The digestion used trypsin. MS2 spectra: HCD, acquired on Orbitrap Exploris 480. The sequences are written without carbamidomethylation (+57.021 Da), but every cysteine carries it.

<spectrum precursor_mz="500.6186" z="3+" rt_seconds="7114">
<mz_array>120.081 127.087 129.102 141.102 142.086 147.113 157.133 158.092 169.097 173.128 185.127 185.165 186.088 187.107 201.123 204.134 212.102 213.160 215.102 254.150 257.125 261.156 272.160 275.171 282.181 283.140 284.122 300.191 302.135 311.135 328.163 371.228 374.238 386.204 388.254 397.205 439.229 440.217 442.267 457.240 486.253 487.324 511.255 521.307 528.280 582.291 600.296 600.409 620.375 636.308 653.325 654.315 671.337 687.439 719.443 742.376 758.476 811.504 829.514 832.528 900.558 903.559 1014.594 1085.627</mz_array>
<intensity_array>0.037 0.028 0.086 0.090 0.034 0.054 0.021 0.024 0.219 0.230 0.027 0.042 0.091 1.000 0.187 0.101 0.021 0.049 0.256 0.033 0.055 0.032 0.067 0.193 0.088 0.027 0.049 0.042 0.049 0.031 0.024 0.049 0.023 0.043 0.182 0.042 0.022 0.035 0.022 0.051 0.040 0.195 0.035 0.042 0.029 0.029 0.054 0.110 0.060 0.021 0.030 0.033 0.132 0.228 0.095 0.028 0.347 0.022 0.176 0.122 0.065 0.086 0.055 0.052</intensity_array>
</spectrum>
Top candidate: DVSLANAAASLVIAGK - confident
Formula: C65H114N18O22 | Mass error: -1.0 ppm | Bonds covered: 14 of 15 | Measured neutral mass: 1498.834 Da | Stretches of unproven order: D1-V2
Fragment annotation: 147.113 is y1; 204.134 is y2; 275.171 is y3; 388.254 is y4; 487.324 is y5; 600.409 is y6; 687.439 is y7; 758.476 is y8; 829.514 is y9; 900.558 is y10; 1014.594 is y11; 1085.627 is y12; 215.102 is b2; 302.135 is b3; 486.253 is b5; 600.296 is b6; 671.337 is b7; 742.376 is b8; 129.102 is y1-H2O; 371.228 is y4-NH3; 811.504 is y9-H2O; 442.267 is y10-NH3²⁺; 284.122 is b3-H2O; 397.205 is b4-H2O; 582.291 is b6-H2O; 653.325 is b7-H2O; 654.315 is b7-NH3; 187.107 is a2; 157.133 is LA-CO internal; 158.092 is AN-CO internal; 173.128 is SL-CO internal; 185.127 is LA internal; 185.165 is LV-CO internal; 186.088 is AN internal; 201.123 is SL internal; 213.160 is LV internal; 254.150 is SLA-H2O internal; 257.125 is ANA internal; 272.160 is SLA internal; 282.181 is VSL-H2O internal; 300.191 is VSL internal; 328.163 is ANAA internal; 386.204 is SLAN internal